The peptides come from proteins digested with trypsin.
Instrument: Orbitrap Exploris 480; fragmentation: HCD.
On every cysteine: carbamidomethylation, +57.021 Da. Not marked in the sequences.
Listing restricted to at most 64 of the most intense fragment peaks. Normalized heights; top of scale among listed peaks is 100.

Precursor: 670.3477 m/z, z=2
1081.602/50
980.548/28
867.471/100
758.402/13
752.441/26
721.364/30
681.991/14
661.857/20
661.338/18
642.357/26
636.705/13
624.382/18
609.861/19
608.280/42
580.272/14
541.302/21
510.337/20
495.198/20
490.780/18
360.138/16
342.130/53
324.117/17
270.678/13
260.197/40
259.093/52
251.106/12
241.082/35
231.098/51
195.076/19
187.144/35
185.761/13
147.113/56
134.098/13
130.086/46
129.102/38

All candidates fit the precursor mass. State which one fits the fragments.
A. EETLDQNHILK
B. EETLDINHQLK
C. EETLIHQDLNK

(A)

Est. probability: 99%
Marked peaks:
867.471  y7
147.113  y1
342.130  b3-18
259.093  b2
231.098  a2
1081.602  y9
130.086  y1-17
260.197  y2
129.102  y1-18
241.082  b2-18
980.548  y8
752.441  y6
541.302  y9(2+)
510.337  y4
495.198  int. DQNH
490.780  y8(2+)
661.338  p-18(2+)
624.382  y5
360.138  b3